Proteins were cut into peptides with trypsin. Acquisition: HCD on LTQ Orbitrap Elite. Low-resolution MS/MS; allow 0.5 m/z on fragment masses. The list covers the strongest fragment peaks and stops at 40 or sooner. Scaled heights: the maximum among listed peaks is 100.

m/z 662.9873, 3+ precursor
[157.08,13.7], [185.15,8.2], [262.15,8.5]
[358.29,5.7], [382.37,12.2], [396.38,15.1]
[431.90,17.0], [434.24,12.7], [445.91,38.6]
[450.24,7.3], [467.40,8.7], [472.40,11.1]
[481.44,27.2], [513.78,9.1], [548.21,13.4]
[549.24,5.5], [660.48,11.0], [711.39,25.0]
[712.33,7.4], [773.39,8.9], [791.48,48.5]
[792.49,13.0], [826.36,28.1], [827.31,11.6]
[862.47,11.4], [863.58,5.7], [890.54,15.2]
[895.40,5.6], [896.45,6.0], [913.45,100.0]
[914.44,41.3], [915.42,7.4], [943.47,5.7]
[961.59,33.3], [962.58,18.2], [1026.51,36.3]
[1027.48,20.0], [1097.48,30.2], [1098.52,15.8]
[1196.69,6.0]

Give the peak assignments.
- y2, 262.15
- b7^2, 396.38
- y4, 434.24
- b8^2, 445.91
- b4, 450.24
- b9-H2O^2, 472.40
- b9^2, 481.44
- y9^2, 513.78
- y5, 548.21
- b6, 660.48
- y6, 711.39
- y6 iso1, 712.33
- b7-H2O, 773.39
- b7, 791.48
- b7 iso1, 792.49
- y7, 826.36
- y7 iso1, 827.31
- a8, 862.47
- b8, 890.54
- y8-H2O, 895.40
- y8-NH3, 896.45
- y8, 913.45
- y8 iso1, 914.44
- b9-H2O, 943.47
- b9, 961.59
- b9 iso1, 962.58
- y9, 1026.51
- y9 iso1, 1027.48
- y10, 1097.48
- y10 iso1, 1098.52
- y11, 1196.69

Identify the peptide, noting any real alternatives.
YGKTPLMVAISDYNGDDK (prob. 99%)

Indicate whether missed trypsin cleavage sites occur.
Yes, 1: after K3.